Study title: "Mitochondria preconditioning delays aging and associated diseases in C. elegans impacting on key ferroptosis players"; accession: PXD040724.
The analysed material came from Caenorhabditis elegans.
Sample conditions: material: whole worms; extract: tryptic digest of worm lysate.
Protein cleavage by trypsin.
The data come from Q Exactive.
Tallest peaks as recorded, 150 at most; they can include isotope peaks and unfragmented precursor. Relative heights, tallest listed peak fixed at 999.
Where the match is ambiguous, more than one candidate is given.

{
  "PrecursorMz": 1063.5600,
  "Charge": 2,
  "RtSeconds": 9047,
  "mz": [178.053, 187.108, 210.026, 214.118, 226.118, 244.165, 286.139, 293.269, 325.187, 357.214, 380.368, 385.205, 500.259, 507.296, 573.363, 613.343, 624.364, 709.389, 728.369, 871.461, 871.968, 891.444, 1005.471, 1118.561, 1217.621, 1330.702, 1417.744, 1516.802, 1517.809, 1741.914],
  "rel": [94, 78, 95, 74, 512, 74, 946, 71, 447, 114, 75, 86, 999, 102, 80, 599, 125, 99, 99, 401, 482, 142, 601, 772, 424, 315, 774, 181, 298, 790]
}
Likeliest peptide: GLDVPQVSLVINYDLPNNR
Assignment confidence: secure, 99%
Next best: -
PTMs: none; Elemental formula: C94H152N26O30; Calculated monoisotopic mass: 2125.1168 Da; Precursor error: -5.3 ppm; Matched intensity: 92%; Backbone bonds with an ion: 12 of 18; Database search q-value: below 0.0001
Annotated peaks: 187.108 internal VS | 226.118 internal PQ | 286.139 b3 | 325.187 internal VPQ | 357.214 a4 | 385.205 b4 | 500.259 y4 | 613.343 y5 | 709.389 b7 | 728.369 y6 | 871.461 y15²⁺ | 871.968 y15²⁺ M+1 | 891.444 y7 | 1005.471 y8 | 1118.561 y9 | 1217.621 y10 | 1330.702 y11 | 1417.744 y12 | 1516.802 y13 | 1517.809 y13 M+1 | 1741.914 y15